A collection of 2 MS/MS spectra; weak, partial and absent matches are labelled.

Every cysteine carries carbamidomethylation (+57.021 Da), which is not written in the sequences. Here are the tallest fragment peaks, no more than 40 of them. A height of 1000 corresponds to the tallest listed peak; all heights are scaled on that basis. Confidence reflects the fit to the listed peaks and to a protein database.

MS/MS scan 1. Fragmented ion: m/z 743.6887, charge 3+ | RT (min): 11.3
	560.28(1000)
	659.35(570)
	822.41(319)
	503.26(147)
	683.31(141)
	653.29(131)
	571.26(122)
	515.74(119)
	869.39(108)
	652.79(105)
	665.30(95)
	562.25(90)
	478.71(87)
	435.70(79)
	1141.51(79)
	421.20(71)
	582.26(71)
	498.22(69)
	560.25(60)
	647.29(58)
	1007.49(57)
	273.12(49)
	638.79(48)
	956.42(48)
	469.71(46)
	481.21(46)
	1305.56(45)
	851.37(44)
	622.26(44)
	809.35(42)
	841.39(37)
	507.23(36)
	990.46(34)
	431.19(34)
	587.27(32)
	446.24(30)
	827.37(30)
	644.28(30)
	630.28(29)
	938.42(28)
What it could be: not identified
Measured neutral mass: 2228.044 Da

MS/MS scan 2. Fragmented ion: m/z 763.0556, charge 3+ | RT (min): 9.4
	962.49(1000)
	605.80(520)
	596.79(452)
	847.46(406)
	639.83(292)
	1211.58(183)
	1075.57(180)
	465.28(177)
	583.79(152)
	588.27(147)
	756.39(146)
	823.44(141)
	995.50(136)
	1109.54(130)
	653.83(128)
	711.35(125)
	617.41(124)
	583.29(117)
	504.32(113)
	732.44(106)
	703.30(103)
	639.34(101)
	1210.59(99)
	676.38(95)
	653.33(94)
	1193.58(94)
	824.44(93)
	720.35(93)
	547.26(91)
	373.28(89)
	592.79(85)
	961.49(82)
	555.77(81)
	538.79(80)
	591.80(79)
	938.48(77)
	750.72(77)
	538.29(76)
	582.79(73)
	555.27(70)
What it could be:
  QLEQ[+0.9840]LQGERGALDAELKACR with an M+1 precursor 15%
  QLEQLQ[+0.9840]GERGALDAELKACR with an M+1 precursor 15%
  Q[+0.9840]LEQLQGERGALDAELKACR with an M+1 precursor 10%
  QLEQLQGERGALDAELKACR with an M+2 precursor 10%
Measured neutral mass: 2286.145 Da (M+1 peak)
Labelled peaks (first sequence): {"y7": 847.46, "y8": 962.49, "y9": 1075.57, "y9^2": 538.29, "y17^3": 639.34, "b11": 1211.58, "b13^2": 720.35, "b11-18": 1193.58, "b12-18^2": 653.83, "b13-18^2": 711.35, "y9^2 M+1": 538.79}

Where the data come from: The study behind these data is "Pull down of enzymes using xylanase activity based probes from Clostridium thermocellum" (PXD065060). Species sampled: Acetivibrio thermocellus DSM 2360. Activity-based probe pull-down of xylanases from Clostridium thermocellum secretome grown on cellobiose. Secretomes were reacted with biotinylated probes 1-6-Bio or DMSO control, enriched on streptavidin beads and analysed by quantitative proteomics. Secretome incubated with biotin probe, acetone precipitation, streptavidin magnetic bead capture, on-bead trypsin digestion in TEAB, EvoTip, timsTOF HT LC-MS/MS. Proteolytic enzyme: trypsin. Spectra from timsTOF HT.